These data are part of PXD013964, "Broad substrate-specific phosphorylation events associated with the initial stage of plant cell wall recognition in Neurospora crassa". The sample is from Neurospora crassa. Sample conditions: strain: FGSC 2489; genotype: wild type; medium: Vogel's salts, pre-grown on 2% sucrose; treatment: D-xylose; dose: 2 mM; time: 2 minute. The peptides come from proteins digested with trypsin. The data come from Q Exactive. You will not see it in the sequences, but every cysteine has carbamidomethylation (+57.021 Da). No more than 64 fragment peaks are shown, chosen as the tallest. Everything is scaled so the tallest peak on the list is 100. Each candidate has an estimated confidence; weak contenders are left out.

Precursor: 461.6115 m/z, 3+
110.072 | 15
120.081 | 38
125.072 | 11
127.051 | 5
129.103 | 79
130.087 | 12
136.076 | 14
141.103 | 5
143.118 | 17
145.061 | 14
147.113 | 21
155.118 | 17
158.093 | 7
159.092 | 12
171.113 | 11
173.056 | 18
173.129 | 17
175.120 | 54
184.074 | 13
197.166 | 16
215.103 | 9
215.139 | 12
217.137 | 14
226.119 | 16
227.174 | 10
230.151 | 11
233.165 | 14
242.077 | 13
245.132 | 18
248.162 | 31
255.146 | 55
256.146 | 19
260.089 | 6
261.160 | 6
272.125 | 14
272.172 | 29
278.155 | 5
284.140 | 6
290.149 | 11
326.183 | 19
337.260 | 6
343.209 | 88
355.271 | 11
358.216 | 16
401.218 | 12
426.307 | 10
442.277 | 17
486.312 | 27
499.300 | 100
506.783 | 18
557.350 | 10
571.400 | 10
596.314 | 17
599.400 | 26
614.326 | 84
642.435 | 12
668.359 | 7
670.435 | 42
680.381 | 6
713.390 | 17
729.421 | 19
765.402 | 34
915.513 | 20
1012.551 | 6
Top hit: KLLMIAVDGVAPR (99%)
Modified residues: none; Chemical formula: C62H111N17O16S; Monoisotopic mass: 1381.8115 Da; Explained intensity: 57%; Backbone bonds with an ion: 10 of 12; Protein: 5'-3' exoribonuclease 2 (exr-1, Q8WZX5); Protein's organism: Neurospora crassa; Observed mass: 1381.813 Da; Order not shown by the fragments: K1-L3
Peak labels:
mz,ion
143.118,int(AV-CO)
145.061,int(DG-CO)
158.093,y1-NH3
171.113,int(AV)
173.056,int(DG)
175.120,y1
215.103,int(VD)
217.137,int(LM-CO)
227.174,int(LL)
245.132,int(LM)
255.146,y2-NH3
272.125,int(VDG)
272.172,y2
326.183,y3-NH3
337.260,b3-H2O
343.209,y3
355.271,b3
358.216,int(LLM)
442.277,y4
486.312,b4
499.300,y5
571.400,a5
596.314,y6-H2O
599.400,b5
614.326,y6
642.435,a6
670.435,b6
713.390,y7